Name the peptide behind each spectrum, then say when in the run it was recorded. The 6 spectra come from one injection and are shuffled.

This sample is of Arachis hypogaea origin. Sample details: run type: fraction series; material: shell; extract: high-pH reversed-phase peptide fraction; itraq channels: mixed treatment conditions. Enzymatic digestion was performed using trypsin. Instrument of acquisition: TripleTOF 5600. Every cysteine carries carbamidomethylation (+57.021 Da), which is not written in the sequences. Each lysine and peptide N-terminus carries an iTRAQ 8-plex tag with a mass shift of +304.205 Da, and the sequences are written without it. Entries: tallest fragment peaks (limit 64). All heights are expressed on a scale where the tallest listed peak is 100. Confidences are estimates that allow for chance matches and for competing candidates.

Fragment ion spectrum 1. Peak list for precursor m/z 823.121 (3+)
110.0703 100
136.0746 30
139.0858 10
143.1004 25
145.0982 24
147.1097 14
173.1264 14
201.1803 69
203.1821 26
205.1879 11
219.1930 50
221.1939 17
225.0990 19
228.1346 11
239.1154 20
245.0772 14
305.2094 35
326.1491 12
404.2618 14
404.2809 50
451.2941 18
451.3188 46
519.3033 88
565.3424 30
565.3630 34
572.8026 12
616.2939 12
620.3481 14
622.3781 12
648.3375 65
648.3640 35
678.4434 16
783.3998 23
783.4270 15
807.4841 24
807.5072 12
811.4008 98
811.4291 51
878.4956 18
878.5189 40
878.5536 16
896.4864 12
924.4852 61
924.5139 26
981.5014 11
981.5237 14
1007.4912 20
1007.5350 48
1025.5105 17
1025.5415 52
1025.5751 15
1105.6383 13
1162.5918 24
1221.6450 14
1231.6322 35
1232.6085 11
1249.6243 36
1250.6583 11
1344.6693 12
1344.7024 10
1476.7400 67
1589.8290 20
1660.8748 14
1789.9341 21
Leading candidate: VDEYITHSLNLAEINK (secure, 99%)
Peak annotations:
* 110.07 = Imm-H
* 811.40 = b4
* 519.30 = b2
* 1476.74 = b10
* 648.34 = b3
* 924.49 = b5
* 1025.54 = b6
* 404.28 = b1
* 1007.54 = b6-H2O
* 451.32 = y1
* 878.52 = y5
* 1249.62 = b8
* 305.21 = intact tag
* 1231.63 = b8-H2O
* 565.36 = y2
* 136.07 = Imm-Y
* 807.48 = y4
* 1162.59 = b7
* 1789.93 = b13
* 1589.83 = b11
* 225.10 = internal-HS
* 678.44 = y3
* 620.35 = a3
* 1660.87 = b12
* 245.08 = internal-DE
* 1105.64 = y7
* 572.80 = b7-H2O++
* 228.13 = internal-LN
* 1344.70 = b9-H2O
tR = 38.6 min

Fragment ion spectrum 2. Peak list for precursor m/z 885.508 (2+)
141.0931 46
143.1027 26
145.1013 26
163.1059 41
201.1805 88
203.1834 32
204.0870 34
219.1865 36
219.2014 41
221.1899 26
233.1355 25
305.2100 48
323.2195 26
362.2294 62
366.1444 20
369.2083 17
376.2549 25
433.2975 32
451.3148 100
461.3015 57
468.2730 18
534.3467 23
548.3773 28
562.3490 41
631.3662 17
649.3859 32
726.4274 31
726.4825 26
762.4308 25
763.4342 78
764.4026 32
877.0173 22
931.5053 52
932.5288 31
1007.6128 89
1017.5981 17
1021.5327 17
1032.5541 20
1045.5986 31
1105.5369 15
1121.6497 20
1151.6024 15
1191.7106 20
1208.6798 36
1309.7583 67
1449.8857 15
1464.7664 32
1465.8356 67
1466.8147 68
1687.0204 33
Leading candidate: GVTSNPAIFQK (secure, 99%)
Peak annotations:
* 451.31 = y1
* 1007.61 = y6
* 763.43 = b5
* 1309.76 = y9
* 362.23 = b1
* 461.30 = b2
* 931.51 = b7
* 305.21 = intact tag
* 562.35 = b3
* 1208.68 = y8
* 433.30 = a2
* 649.39 = b4
* 726.43 = y3
* 534.35 = a3
* 877.02 = parent-NH3++
* 1121.65 = y7
* 631.37 = b4-H2O
tR = 15.7 min

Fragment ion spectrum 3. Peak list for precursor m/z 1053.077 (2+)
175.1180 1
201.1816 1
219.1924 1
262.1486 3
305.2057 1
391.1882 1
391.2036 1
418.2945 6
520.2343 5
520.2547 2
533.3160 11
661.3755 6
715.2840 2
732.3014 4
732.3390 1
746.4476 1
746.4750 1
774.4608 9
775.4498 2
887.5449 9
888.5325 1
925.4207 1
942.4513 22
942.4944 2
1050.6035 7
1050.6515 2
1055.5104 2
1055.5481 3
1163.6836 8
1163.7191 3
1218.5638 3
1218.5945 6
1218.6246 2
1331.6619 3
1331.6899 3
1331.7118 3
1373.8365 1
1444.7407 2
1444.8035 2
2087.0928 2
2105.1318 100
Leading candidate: LDQLIYIPLPDEESR (secure, 99%)
Peak annotations:
* 2105.13 = parent
* 942.45 = y8
* 533.32 = b2
* 774.46 = b4
* 887.54 = b5
* 1163.68 = b7
* 1050.60 = b6
* 1218.59 = y10
* 661.38 = b3
* 418.29 = b1
* 520.23 = y4
* 732.30 = y6
* 1055.55 = y9
* 262.15 = y2
* 1331.69 = y11
* 1444.74 = y12
* 715.28 = y6-NH3
* 925.42 = y8-NH3
* 1373.84 = b9
* 175.12 = y1
* 391.19 = y3
tR = 51.4 min

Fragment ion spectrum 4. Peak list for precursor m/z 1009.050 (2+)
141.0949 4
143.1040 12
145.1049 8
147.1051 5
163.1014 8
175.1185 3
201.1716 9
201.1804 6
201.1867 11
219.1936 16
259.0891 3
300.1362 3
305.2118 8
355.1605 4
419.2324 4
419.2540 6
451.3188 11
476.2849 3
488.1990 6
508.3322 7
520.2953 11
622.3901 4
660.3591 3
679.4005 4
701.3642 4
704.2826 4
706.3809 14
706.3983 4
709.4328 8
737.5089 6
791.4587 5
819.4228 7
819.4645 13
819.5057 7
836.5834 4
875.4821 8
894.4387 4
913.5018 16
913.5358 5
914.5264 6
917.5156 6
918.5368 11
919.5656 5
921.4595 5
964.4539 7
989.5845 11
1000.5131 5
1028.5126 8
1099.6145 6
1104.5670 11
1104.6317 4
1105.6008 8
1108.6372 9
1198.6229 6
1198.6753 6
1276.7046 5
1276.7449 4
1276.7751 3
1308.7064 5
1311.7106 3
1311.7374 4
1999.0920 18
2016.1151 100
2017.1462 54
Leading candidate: NTWIVADGFSGNK (secure, 99%)
Peak annotations:
* 913.50 = y6
* 706.38 = b3
* 819.46 = b4
* 520.30 = b2
* 989.58 = b6
* 451.32 = y1
* 918.54 = b5
* 1028.51 = y7
* 305.21 = intact tag
* 419.25 = b1
* 1198.62 = y9
* 1308.71 = b9
* 622.39 = y3
* 1311.71 = y10
tR = 25.1 min

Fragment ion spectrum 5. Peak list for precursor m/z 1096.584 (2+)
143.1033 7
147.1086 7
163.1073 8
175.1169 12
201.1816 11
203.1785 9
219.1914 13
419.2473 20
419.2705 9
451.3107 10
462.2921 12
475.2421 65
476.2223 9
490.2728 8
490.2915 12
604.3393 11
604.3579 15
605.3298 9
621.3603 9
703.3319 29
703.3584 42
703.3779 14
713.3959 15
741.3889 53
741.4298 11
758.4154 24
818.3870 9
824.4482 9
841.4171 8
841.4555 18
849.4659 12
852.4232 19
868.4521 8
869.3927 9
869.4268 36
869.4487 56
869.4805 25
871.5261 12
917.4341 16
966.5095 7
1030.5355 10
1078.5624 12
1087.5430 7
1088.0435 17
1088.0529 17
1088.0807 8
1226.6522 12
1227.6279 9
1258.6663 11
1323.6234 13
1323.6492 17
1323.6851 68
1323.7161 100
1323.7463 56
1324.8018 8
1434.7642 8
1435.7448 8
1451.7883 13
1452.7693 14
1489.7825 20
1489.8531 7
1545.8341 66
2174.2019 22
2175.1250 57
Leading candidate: NANHQPPVLVDLDWNR (secure, 99%)
Peak annotations:
* 1323.72 = y11
* 475.24 = y3
* 869.45 = b5
* 741.39 = b4
* 703.36 = y5
* 419.25 = b1
* 1489.78 = b11
* 852.42 = b5-NH3
* 841.46 = a5
* 1088.05 = parent-NH3++
* 917.43 = y7
* 713.40 = a4
* 1451.79 = y12
* 490.29 = b2
* 175.12 = y1
* 1226.65 = y10
* 462.29 = a2
* 604.34 = b3
* 1258.67 = b9-NH3
* 1030.54 = y8
* 818.39 = y6
* 621.36 = internal-PPVLVD
* 1434.76 = y12-NH3
* 966.51 = b6
tR = 26.1 min

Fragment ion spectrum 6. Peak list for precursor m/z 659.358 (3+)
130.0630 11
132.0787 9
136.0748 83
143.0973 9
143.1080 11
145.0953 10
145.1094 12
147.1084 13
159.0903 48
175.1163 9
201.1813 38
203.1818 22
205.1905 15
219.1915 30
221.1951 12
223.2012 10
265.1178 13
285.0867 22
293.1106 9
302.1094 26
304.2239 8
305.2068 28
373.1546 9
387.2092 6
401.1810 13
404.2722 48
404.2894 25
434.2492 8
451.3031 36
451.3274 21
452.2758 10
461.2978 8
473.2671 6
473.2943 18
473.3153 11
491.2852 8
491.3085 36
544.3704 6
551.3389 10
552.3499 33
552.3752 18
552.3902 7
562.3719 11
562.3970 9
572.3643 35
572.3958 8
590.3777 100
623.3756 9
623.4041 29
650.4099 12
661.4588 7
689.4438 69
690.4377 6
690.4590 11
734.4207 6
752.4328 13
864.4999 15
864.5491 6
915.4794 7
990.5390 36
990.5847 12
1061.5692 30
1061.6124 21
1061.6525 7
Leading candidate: VSVVWDAYEATK (secure, 99%)
Peak annotations:
* 590.38 = b3
* 136.07 = Imm-Y
* 689.44 = b4
* 159.09 = Imm-W
* 404.27 = b1
* 491.31 = b2
* 990.54 = b6
* 572.36 = b3-H2O
* 623.40 = y3
* 302.11 = internal-WD
* 1061.61 = b7
* 552.38 = y2
* 473.29 = b2-H2O
* 752.43 = y4
* 401.18 = internal-VWD
* 265.12 = internal-YE-CO
* 293.11 = internal-YE
* 562.40 = a3
* 734.42 = y4-H2O
tR = 41.4 min